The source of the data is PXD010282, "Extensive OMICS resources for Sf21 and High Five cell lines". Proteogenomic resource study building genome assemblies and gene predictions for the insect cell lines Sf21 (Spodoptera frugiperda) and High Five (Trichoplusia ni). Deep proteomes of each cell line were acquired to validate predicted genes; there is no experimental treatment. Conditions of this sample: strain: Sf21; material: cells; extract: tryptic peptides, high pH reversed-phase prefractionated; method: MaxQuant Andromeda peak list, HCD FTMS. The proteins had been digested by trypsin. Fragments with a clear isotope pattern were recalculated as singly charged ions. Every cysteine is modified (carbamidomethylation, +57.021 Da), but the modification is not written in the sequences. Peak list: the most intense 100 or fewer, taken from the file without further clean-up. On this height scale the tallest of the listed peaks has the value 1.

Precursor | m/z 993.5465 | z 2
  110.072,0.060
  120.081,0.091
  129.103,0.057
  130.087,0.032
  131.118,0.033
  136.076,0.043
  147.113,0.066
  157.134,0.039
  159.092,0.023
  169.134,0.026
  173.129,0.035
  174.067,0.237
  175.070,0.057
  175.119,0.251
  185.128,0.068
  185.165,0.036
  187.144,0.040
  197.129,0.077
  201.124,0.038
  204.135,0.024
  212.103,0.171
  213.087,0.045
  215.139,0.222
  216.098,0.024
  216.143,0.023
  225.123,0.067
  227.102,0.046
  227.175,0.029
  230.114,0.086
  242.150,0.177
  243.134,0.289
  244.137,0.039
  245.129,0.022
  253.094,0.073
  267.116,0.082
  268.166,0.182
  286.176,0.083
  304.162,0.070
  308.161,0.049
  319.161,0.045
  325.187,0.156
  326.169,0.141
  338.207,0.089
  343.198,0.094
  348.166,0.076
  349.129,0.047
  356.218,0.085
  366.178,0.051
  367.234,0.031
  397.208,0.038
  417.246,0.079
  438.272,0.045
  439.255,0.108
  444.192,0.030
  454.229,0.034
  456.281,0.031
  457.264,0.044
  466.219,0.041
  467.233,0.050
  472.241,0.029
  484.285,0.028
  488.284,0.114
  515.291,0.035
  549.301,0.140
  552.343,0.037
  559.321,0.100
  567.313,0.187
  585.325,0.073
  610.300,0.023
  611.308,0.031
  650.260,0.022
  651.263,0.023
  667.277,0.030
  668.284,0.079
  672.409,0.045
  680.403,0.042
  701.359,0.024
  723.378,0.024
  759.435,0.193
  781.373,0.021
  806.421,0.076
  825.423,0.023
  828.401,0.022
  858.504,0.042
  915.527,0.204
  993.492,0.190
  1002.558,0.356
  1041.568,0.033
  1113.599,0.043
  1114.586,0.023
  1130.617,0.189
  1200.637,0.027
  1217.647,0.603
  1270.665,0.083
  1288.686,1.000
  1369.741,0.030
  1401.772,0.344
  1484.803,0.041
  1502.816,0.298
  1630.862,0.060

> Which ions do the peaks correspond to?
y1 +R at 175.119, y2 +E at 304.162, y3 +L at 417.246, y4 +A at 488.284, y5 +A at 559.321, y6 +L at 672.409, y7 +S at 759.435, y8 +V at 858.504, y9 +G at 915.527, y10 +S at 1002.558, y11 +Q at 1130.617, y12 +S at 1217.647, y13 +A at 1288.686, y14 +I at 1401.772, y15 +T at 1502.816, y16 +Q at 1630.862, b2 +EL at 243.134, b3 +L at 356.218, b5 +QT at 585.325, y11-NH3 at 1113.599, y13-H2O at 1270.665, y15-H2O at 1484.803, b2-H2O at 225.123, b3-H2O at 338.207, b5-H2O at 567.313, b6-H2O at 680.403, a2 at 215.139, IA-CO internal at 157.134, SL-CO internal at 173.129, IA internal at 185.128, SL internal at 201.124, QT-H2O internal at 212.103, SQ internal at 216.098, LL internal at 227.175, QT internal at 230.114, LQ internal at 242.150, TIA-H2O internal at 268.166, TIA internal at 286.176, LQT-H2O internal at 325.187, LQT internal at 343.198, LLQT internal at 456.281, a2 13C at 216.143, b2 13C at 244.137

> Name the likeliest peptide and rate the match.
ELLQTIASQSGVSLAALER
Chance of being right: 99%